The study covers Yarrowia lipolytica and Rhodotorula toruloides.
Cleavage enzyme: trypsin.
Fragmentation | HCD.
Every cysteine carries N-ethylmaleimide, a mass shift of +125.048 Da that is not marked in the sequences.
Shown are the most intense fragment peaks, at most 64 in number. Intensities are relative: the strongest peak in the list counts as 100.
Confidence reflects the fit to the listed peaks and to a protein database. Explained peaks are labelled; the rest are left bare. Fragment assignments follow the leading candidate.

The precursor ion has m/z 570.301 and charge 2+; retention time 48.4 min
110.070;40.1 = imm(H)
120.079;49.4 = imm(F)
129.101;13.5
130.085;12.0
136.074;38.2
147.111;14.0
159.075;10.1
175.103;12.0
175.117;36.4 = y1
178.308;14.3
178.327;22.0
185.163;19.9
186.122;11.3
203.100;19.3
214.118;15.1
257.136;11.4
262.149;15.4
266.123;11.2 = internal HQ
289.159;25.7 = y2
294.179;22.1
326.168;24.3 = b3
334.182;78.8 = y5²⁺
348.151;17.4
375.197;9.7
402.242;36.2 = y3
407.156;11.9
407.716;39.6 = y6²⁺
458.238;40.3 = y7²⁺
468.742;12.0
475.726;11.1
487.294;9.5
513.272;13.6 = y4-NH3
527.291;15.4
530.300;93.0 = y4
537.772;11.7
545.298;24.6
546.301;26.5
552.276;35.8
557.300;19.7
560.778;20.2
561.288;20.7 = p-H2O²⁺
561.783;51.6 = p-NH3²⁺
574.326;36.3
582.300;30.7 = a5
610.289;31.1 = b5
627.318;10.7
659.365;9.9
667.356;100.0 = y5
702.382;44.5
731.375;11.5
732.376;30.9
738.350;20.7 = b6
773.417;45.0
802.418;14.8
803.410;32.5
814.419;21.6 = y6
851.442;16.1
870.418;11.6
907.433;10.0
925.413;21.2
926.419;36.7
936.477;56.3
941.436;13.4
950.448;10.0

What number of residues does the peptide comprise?
9 residues long.

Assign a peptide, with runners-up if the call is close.
* [-17.0265]-QITFHQINR: secure

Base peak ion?
m/z 667.356 is assigned as y5, that is, the last 5 residues (HQINR), charge 1+.

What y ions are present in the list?
y1, y2, y3, y4, y5, y6 and y7.

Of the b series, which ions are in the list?
b3, b5 and b6.